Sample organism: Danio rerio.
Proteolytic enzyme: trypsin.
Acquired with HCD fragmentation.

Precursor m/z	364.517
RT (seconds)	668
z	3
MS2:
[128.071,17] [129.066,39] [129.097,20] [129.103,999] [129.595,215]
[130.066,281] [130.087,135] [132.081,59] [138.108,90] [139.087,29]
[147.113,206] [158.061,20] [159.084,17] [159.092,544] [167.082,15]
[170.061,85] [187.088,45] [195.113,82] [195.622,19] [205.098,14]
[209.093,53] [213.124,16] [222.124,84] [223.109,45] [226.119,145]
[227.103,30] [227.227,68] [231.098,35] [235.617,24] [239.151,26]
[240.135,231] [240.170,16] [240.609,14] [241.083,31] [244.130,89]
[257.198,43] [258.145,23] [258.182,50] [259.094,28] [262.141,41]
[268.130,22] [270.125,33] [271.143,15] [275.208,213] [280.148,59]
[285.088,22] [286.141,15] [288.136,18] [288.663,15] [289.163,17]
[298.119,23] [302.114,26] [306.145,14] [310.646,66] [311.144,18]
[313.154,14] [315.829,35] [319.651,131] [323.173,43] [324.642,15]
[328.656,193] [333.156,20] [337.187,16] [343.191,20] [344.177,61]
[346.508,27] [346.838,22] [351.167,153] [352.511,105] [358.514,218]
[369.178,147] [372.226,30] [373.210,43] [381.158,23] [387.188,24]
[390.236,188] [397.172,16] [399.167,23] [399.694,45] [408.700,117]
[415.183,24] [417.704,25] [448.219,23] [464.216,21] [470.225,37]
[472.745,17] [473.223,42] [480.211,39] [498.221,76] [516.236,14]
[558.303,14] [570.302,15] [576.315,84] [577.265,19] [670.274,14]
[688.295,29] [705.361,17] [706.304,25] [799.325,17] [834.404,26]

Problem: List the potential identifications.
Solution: EKEEWDKK, probability 99%

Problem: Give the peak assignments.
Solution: y1-18 (129.103) | immonium W (159.092) | b2-18 (240.135) | precursor-18^3 (358.514) | y2-17^2 (129.595) | y2 (275.208) | y1 (147.113) | y3 (390.236) | b3-18 (369.178) | y1-17 (130.087) | y6-18^2 (408.700) | y2^2 (138.108) | DK internal (244.130) | y4 (576.315) | b4-18 (498.221) | y5-18^2 (344.177) | y4-17^2 (280.148) | y2-17 (258.182) | y3-17 (373.210) | y2-18 (257.198) | b7^2 (473.223) | EE-28 internal (231.098) | EE-18 internal (241.083) | y3-18 (372.226) | EE internal (259.094) | WD internal (302.114) | y6 (834.404) | y6^2 (417.704) | b3 (387.188) | b2 (258.145) | b7-18^2 (464.216) | y3^2 (195.622) | y7-18^2 (472.745) | b6-18 (799.325) | y5 (705.361) | y4^2 (288.663) | y4-18 (558.303) | b4 (516.236)